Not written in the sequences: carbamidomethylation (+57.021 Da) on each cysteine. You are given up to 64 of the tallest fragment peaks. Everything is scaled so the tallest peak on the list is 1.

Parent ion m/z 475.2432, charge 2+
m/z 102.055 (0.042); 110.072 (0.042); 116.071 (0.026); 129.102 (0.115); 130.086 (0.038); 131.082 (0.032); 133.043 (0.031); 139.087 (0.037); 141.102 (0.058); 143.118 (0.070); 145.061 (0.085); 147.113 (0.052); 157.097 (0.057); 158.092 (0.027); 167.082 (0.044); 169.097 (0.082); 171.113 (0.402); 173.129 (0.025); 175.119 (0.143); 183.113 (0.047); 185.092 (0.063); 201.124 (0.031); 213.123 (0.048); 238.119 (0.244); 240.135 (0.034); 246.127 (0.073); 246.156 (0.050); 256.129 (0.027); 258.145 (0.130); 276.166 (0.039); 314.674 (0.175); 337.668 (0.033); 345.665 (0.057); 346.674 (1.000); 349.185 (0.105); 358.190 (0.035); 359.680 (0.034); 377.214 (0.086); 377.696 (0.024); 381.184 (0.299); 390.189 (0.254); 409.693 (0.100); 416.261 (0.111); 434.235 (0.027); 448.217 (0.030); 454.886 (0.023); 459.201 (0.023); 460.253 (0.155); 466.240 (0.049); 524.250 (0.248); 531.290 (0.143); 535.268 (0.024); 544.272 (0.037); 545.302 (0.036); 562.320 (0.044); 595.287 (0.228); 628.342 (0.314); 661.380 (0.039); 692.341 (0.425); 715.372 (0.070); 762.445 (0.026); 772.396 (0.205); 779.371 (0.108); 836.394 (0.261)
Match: LGSPAM(+15.99)TTR
Confidence: secure, 99%
Modifications: oxidation on M6 | Elemental formula: C38H68N12O14S | Mass error: +2.1 ppm | Explained intensity: 81% | Backbone bonds with an ion: 8 of 8 | Protein: Serine hydroxymethyltransferase 1 (glyA1, Q2SYS4) | Location: 362-370 | Protein's organism: Burkholderia thailandensis | Residues whose order the peaks leave open: none
Fragment annotation: 175.119 (y1+ +R), 276.166 (y2+ +T), 377.214 (y3+ +T), 524.250 (y4+ +M(+15.99)), 595.287 (y5+ +A), 692.341 (y6+ +P), 346.674 (y6++), 779.371 (y7+ +S), 390.189 (y7++), 836.394 (y8+ +G), 171.113 (b2+ +LG), 258.145 (b3+ +S), 158.092 (y1-NH3+), 460.253 (y4-CH4SO+), 531.290 (y5-CH4SO+), 628.342 (y6-CH4SO+), 314.674 (y6-CH4SO++), 337.668 (y6-H2O++), 715.372 (y7-CH4SO+), 358.190 (y7-CH4SO++), 381.184 (y7-H2O++), 772.396 (y8-CH4SO+), 409.693 (y8-H2O++), 240.135 (b3-H2O+), 143.118 (a2+), 466.240 (parent-H2O++), 141.102 (int. PA-CO), 145.061 (int. GS), 157.097 (int. SP-CO), 167.082 (int. SP-H2O), 169.097 (int. PA), 185.092 (int. SP), 238.119 (int. SPA-H2O), 256.129 (int. SPA)

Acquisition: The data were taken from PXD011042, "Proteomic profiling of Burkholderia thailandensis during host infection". Species in the dataset: Homo sapiens and Burkholderia thailandensis. The sample: extract: total lysate (input); fraction: gel band 10. The protease here was trypsin. MS instrument: Q Exactive.